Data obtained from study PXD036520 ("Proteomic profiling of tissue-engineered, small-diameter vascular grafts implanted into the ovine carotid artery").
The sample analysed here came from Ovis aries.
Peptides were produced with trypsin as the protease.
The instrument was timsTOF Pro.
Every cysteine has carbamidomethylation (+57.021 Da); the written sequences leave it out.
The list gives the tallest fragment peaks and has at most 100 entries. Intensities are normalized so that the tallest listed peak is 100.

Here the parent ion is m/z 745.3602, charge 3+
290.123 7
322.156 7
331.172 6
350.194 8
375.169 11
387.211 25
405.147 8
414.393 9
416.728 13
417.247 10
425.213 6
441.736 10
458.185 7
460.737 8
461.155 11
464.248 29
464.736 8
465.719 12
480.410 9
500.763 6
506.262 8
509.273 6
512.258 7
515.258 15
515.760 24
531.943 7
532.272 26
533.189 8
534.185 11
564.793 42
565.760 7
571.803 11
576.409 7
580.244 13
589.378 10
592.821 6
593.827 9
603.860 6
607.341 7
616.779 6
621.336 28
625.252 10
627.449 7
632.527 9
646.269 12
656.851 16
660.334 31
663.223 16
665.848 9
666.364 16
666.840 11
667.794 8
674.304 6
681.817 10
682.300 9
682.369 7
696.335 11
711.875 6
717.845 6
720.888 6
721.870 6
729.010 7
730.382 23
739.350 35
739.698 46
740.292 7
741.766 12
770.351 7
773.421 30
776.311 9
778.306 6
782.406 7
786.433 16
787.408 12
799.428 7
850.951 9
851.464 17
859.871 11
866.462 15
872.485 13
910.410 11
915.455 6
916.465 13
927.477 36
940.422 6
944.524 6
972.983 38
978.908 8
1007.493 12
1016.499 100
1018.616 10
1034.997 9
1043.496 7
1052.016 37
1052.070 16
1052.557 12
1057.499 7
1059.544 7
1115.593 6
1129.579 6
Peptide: MASDEEIQGSKDAVIQDLER, probability 99%
Modified residues: none
Molecular formula: C91H152N26O37S
Error: +2.5 ppm
Bond coverage: 15 of 19
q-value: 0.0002
Measured neutral mass: 2233.059 Da
Stretches of unproven order: G9-S10, K11-D12, L18-R20
Peak identities:
322.156 y5-NH3++
387.211 y6++
405.147 b4
417.247 y3
461.155 int SDEE
532.272 y4
534.185 b5
580.244 b11-NH3++
593.827 y10++
646.269 b12++
656.851 y12-H2O++
660.334 y5
663.223 b6
665.848 y12++
720.888 y13-H2O++
739.350 precursor-H2O+++
773.421 y6
776.311 b7
786.433 y14++
850.951 y15++
872.485 y7
915.455 y16++
972.983 y17++
1007.493 y18-H2O++
1016.499 y18++
1043.496 y19-NH3++
1052.016 y19++